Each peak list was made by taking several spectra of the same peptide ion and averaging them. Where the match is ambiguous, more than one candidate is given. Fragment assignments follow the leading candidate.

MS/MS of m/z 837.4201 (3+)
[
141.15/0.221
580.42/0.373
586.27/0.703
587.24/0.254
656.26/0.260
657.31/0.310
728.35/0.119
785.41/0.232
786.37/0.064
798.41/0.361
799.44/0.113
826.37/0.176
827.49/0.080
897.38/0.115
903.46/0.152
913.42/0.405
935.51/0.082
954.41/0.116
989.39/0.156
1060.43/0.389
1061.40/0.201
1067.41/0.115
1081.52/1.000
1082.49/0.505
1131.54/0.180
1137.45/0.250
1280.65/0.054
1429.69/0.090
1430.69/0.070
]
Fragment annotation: y6 = 586.27, y7 +A = 657.31, y8 +A = 728.35, y9 +G = 785.41, y11 +AG = 913.42, y13 +PA = 1081.52, y16 +AGA = 1280.65, b11 = 989.39, b12 +A = 1060.43, b13^2 +V = 580.42, b17 = 1429.69, y28-18^2 = 1137.45, a13 = 1131.54, b20-18^2 or b20-17^2 = 826.37, b24-18^2 or b24-17^2 = 954.41, y6 13C = 587.24, y9 13C = 786.37, b12 13C = 1061.40, b17 13C = 1430.69
Candidates:
#1 FASVPC[+57.0215]GGGGVAVAAGAPAAGGAAPAAEAK, 0.90
PTMs: carbamidomethylation on C6 | Formula: C108H172N32O35S | Theoretical neutral mass: 2509.2384 Da | Cleavages seen: 10 of 29

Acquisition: Material from Zea mays was analysed. Which fragmentation method? HCD. Fragments were measured at unit resolution, so match them within 0.5 m/z.